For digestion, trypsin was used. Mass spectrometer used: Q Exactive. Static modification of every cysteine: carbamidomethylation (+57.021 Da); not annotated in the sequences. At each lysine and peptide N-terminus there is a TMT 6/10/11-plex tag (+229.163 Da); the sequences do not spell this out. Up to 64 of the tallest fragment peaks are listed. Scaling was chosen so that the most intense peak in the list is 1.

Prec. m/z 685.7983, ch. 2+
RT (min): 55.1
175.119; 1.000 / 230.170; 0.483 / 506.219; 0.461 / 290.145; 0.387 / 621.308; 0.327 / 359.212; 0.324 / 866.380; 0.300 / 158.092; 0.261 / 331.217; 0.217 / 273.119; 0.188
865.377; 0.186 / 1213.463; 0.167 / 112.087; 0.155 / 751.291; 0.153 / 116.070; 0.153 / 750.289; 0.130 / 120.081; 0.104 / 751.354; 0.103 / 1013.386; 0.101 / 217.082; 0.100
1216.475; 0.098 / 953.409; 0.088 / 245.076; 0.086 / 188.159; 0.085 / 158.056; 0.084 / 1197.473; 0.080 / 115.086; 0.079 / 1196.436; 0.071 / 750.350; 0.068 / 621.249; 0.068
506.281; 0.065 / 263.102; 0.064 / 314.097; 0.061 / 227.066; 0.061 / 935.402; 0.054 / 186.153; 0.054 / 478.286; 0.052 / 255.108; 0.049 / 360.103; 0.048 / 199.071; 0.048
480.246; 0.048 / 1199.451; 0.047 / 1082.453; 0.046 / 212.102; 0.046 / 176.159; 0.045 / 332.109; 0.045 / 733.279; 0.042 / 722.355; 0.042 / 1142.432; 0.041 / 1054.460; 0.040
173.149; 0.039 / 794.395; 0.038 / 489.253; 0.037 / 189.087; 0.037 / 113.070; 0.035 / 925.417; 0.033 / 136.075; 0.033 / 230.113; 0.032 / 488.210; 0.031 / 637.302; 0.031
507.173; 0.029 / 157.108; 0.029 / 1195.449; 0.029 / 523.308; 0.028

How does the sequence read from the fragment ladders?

The 2+ precursor at m/z 685.7983 corresponds to a neutral mass of 1369.582 Da.

In the y series, reading runs from the C-terminus and begins at water plus a proton (19.018):
y1 175.119: +156.101 = R
y2 290.145: +115.026 = D
y4 506.219: +216.074 = tentatively D + T, or E + S, order unknown
y5 621.249: +115.030 = D
y6 750.289: +129.040 = E
Interval from the last y ion to the full peptide (MH+): 620.30 = a gap, not read here

b series, read from the N-terminus, starting from a proton (1.007):
b1 359.212: +358.205 = E with the terminal +229.16
b2 506.281: +147.069 = F
b3 621.308: +115.027 = D
b4 750.350: +129.042 = E
b5 865.377: +115.027 = D

These singly charged ions give only part of the sequence: EFDED{216.074}DR.

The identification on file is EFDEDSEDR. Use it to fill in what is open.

216.074 = SE (calculated 216.075)
The whole peptide comes to 1369.584 Da, against 1369.582 measured.

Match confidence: 99%
Matched peaks: 175.119 [y1] | 290.145 [y2] | 506.219 [y4] | 621.249 [y5] | 750.289 [y6] | 359.212 [b1] | 506.281 [b2] | 621.308 [b3] | 750.350 [b4] | 865.377 [b5] | 157.108 [y1-H2O] | 158.092 [y1-NH3] | 273.119 [y2-NH3] | 488.210 [y4-H2O] | 331.217 [a1] | 478.286 [a2] | 722.355 [a4] | 189.087 [internal SE-CO] | 199.071 [internal SE-H2O] | 217.082 [internal SE] | 227.066 [internal DE-H2O] | 245.076 [internal DE] | 263.102 [internal FD] | 314.097 [internal EDS-H2O] | 332.109 [internal EDS] | 360.103 [internal DED] | 507.173 [internal FDED] | 112.087 [immonium R-NH3] | 120.081 [immonium F] | 230.170 [cleaved tag]